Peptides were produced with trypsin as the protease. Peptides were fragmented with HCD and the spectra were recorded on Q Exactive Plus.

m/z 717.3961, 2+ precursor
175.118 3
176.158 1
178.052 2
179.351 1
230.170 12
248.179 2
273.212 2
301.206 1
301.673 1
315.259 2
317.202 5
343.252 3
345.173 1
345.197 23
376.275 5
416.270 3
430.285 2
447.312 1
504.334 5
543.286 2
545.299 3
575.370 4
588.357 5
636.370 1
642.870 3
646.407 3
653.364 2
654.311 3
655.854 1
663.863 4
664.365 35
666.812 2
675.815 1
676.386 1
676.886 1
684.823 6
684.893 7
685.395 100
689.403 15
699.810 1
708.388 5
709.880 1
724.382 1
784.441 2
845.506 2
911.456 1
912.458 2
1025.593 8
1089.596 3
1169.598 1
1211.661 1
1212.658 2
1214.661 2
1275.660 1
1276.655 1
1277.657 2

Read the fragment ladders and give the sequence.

The precursor at m/z 717.3961, charge 2+, has a neutral mass of 1432.778 Da.

y-ion ladder, read starting at the C-terminus, from H2O plus a proton (19.018):
y1 376.275: +357.257 = K(+229.16)
y2 447.312: +71.037 = A
y3 504.334: +57.022 = G
y4 575.370: +71.036 = A
y5 646.407: +71.037 = A
y7 845.506: +199.099 = tentatively A + Q, order unknown
y9 1089.596: +244.090 = tentatively M(+15.99) + P, order unknown
From the last y ion to the intact peptide (MH+): 344.19 = D with the terminal +229.16

These steps get as far as [TMT6plex]-D{244.090}{199.099}AAGAK[TMT6plex], leaving the gaps open.

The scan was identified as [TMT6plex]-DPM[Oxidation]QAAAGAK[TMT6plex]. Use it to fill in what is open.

PM[Oxidation] accounts for the 244.090 gap (calc. 244.088).
QA accounts for the 199.099 gap (calc. 199.096).
Total: 1432.775 Da calculated, 1432.778 Da from the precursor.

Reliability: 99%
Peak identities:
376.28  y(1)
447.31  y(2)
504.33  y(3)
575.37  y(4)
646.41  y(5)
845.51  y(7)
1089.60  y(9)
545.30  y(9)²⁺
345.20  b(1)
430.29  y(2)-NH3
1025.59  y(9)-CH4SO
724.38  b(5)-CH4SO
317.20  a(1)
685.40  prec-CH4SO²⁺
708.39  prec-H2O²⁺
230.17  cleaved tag